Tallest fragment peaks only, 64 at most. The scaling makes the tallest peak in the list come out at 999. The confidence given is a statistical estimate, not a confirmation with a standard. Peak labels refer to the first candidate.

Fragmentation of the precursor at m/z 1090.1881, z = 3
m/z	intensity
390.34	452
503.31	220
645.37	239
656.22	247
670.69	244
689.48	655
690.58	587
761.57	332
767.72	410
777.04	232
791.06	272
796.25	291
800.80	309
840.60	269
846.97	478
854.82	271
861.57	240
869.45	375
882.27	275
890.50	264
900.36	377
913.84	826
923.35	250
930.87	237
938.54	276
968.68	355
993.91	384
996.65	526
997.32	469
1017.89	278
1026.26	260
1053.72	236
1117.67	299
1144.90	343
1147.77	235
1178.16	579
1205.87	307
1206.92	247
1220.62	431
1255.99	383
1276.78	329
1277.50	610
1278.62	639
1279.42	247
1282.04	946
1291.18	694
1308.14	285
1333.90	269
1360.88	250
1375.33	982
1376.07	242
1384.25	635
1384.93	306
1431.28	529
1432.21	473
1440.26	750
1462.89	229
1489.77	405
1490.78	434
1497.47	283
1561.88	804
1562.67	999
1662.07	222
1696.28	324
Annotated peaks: 390.34 (y3), 503.31 (y4), 689.48 (y5), 854.82 (b14^2), 890.50 (b15^2), 938.54 (b16-H2O^2), 968.68 (y16^2), 997.32 (b17^2), 1147.77 (y9), 1276.78 (y10), 1278.62 (y21^2), 1431.28 (b24-H2O^2), 1440.26 (b24^2), 1462.89 (b12), 1489.77 (y12), 1490.78 (y12 M+1), 1497.47 (b25^2), 1561.88 (b26^2)
Best hit: GQRLEESLEYQQ[Deamidated]FVANVEEEEAWINEK
Estimated probability: 0.45
Alternatives: GQRLEESLEYQ[Deamidated]QFVANVEEEEAWINEK [0.20]; GQ[Deamidated]RLEESLEYQQFVANVEEEEAWINEK [0.10]; GQRLEESLEYQQFVAN[Deamidated]VEEEEAWINEK [0.05]; other [0.20]
Precursor neutral mass: 3267.542 Da

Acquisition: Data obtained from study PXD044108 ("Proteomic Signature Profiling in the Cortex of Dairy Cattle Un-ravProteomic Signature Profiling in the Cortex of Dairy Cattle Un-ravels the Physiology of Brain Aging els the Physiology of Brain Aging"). The sample was obtained from Bos taurus. Recorded for this sample: material: brain cortex; health: healthy; treatment: adult (7-12 years). Peptides were generated by digestion with trypsin. Precursors were fragmented using CID; instrument: LTQ Orbitrap. Fragments were measured at unit resolution, so match them within 0.5 m/z.